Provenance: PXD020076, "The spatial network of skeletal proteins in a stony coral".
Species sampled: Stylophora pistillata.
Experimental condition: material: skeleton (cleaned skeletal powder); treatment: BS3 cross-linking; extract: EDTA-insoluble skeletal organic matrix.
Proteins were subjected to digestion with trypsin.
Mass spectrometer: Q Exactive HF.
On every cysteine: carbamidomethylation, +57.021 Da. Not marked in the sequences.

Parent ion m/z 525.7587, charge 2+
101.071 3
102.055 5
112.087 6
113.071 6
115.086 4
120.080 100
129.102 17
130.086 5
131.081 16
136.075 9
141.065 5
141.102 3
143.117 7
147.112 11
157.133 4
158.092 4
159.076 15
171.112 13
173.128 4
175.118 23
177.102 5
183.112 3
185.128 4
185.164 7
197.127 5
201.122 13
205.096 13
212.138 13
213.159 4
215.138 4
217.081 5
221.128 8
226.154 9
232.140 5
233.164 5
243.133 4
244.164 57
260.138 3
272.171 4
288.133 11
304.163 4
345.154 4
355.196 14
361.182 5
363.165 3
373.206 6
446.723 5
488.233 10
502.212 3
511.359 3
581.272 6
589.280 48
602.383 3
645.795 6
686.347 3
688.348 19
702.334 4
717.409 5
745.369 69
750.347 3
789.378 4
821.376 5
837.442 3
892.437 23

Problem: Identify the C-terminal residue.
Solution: Lysine [K].

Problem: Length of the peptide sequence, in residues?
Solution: Number of residues: 10.

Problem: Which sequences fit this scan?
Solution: GTFGVTDEPK
Reliability: 99%

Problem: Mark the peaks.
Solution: imm. E at 102.055, imm. F at 120.080, y1-H2O at 129.102, y1-NH3 at 130.086, a2 at 131.081, b2-H2O at 141.065, y1 at 147.112, b2 at 159.076, int. VT-CO at 173.128, int. FG-CO at 177.102, int. VT-H2O at 183.112, int. VT at 201.122, int. FG at 205.096, int. TD at 217.081, y2-H2O at 226.154, y2 at 244.164, b3-H2O at 288.133, int. FGV at 304.163, b4-H2O at 345.154, y3-H2O at 355.196, b4 at 363.165, y3 at 373.206, y8²⁺ at 446.723, y4 at 488.233, y5 at 589.280, y6 at 688.348, y7 at 745.369, y8 at 892.437

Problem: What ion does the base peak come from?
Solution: The ion observed at m/z 120.080 is imm. F. It represents the immonium ion of phenylalanine.